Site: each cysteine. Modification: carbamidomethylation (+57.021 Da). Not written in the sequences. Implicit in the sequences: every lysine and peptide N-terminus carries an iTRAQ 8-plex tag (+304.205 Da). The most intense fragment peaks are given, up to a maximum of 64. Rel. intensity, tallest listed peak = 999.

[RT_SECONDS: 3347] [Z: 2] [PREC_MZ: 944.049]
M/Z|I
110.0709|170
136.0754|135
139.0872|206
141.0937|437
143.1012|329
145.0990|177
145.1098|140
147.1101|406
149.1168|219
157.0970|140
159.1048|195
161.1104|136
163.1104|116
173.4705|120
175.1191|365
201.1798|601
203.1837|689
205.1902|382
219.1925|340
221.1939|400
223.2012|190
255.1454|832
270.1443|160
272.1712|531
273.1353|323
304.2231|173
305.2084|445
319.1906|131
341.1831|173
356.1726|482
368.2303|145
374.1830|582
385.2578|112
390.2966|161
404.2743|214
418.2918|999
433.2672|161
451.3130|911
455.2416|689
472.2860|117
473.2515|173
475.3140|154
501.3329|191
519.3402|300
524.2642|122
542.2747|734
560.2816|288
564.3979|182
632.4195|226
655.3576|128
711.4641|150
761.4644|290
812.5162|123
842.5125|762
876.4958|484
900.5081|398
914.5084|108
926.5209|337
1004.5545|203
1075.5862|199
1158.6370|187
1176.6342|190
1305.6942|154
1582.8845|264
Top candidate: LTLEDQATFIK, probability 99%
Elemental formula: C72[13C]14H143N19[15N]2O25; Intensity explained: 28%; Cleavages seen: 10 of 10; Residues whose order the peaks leave open: none
Peak assignments: 451.31 [y1], 564.40 [y2], 711.46 [y3], 812.52 [y4], 418.29 [b1], 519.34 [b2], 632.42 [b3], 761.46 [b4], 876.50 [b5], 1004.55 [b6], 1075.59 [b7], 1176.63 [b8], 433.27 [y5-H2O^2], 501.33 [b2-H2O], 1158.64 [b8-H2O], 1305.69 [b9-H2O], 390.30 [a1], 305.21 [whole tag]

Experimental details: The sample was sourced from Sus scrofa domesticus. Sample conditions: run type: fraction series; strain: Duroc x Landrace x Large White crossbred; material: longissimus dorsi skeletal muscle; multiplexed diets: control (1.31% lysine), lysine deficiency (0.83% lysine), lysine rescue, pooled reference; fraction: 14. Digestion: trypsin. Fragment spectra were generated by HCD and measured on Orbitrap Fusion.